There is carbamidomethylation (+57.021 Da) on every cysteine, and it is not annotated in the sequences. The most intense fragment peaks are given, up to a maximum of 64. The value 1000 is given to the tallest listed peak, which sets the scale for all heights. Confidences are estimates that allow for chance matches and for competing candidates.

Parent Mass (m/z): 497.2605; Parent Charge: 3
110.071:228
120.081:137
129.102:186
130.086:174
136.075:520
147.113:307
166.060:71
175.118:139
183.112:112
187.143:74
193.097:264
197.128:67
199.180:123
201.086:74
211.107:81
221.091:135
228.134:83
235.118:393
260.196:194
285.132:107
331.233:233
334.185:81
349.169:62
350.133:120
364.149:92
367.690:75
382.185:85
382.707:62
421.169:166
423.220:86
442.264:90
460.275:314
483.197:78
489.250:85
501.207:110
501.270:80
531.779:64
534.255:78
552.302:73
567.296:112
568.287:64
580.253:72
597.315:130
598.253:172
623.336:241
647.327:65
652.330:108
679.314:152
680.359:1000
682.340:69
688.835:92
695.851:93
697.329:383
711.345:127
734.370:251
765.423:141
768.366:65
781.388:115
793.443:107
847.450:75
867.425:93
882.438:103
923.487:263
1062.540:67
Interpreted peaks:
y1 147.113
y2 260.196
y3 331.233
y4 460.275
y5 623.336
y6 680.359
y7 793.443
y11^2 647.327
y12^2 695.851
b2 197.128
b3 334.185
b5 568.287
b6 697.329
b6^2 349.169
b8 867.425
y1-18 129.102
y1-17 130.086
y4-18 442.264
b6-18 679.314
int GY-28 193.097
int EA 201.086
int GY 221.091
int PH 235.118
int HF 285.132
int GYE 350.133
int FSE 364.149
int PHF 382.185
int GYEA 421.169
int HFSE 501.207
int PHFSEL 711.345
imm. H 110.071
imm. F 120.081
imm. Y 136.075
Plausible peptides:
  VPHFSELGYEALK | very high
Modifications: none; Share of listed intensity explained: 67%; Cleavages seen: 11 of 12; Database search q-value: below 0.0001; Organism: Nezara viridula

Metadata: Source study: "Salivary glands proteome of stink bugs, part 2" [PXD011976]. Taxon: Nezara viridula. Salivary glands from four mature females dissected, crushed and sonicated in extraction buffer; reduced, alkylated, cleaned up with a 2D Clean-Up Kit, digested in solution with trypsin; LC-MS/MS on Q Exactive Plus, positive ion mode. The sample: material: salivary glands; sex and stage: mature female; extract: soluble protein extract, trypsin digest. The proteins underwent trypsin digestion. Recorded on Q Exactive Plus.